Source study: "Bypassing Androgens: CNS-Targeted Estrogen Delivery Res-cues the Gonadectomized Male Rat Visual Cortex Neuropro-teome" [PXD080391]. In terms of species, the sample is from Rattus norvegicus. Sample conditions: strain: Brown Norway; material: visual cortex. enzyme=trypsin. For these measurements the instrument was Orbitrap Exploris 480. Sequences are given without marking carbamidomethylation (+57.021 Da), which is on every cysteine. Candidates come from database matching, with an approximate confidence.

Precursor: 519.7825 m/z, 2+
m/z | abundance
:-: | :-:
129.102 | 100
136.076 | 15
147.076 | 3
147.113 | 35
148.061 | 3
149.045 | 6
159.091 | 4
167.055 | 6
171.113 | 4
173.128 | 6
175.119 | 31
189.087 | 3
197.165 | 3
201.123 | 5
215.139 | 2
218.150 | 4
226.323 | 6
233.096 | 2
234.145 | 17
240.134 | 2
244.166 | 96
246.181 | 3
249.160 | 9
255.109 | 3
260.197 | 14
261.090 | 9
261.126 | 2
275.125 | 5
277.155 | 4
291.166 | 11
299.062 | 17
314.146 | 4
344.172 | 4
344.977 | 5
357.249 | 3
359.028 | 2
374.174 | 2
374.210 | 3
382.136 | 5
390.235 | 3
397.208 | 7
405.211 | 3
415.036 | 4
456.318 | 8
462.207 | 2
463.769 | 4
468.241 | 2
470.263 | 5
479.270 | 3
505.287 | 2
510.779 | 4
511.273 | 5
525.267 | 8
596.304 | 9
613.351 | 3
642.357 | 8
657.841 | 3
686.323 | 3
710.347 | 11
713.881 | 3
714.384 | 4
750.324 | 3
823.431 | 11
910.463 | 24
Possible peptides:
1. KSLNAGAYSK - 99%
Mods: none | Formula: C45H75N13O15 | Explained intensity: 44% | Cleavages seen: 9 of 9 | From protein: Palmitoyl-protein thioesterase 1 (Ppt1, P45479) | Precursor neutral mass: 1037.550 Da
Annotated peaks: y1-H2O 129.102, Imm-Y 136.076, y1 147.113, y2 234.145, b6-H2O²⁺ 277.155, internal NAGA 314.146, y3 397.208, y4 468.241, precursor-H2O²⁺ 510.779, precursor-NH3²⁺ 511.273, y5 525.267, y6 596.304, b7 642.357, y7 710.347, y8 823.431, y9 910.463